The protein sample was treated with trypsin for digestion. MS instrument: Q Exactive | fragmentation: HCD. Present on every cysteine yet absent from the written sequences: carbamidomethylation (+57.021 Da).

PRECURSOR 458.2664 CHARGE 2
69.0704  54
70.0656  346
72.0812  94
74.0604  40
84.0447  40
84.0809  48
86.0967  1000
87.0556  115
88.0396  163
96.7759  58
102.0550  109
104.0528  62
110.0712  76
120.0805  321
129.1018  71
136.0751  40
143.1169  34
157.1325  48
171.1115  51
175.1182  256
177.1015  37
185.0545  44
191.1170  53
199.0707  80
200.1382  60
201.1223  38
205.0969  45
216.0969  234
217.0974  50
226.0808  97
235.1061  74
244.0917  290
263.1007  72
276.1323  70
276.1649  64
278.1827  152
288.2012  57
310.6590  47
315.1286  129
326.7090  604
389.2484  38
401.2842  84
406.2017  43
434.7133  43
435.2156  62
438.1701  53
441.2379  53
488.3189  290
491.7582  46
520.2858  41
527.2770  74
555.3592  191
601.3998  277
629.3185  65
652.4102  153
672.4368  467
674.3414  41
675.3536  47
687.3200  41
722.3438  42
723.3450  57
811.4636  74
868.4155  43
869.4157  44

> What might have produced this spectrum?
- NEALSLLR, probability 99%

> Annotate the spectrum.
84.0447 (imm E-H2O); 86.0967 (imm L/I); 87.0556 (a1); 102.0550 (imm E); 175.1182 (y1); 201.1223 (int LS); 216.0969 (a2); 226.0808 (b2-H2O); 244.0917 (b2); 288.2012 (y2); 315.1286 (b3); 401.2842 (y3); 488.3189 (y4); 601.3998 (y5); 672.4368 (y6)
Likely co-fragmented peptide: ANHDPISDMLTR (3+), giving 276.1649 (y2); 389.2484 (y3); 438.1701 (b4); 520.2858 (y4); 722.3438 (y6)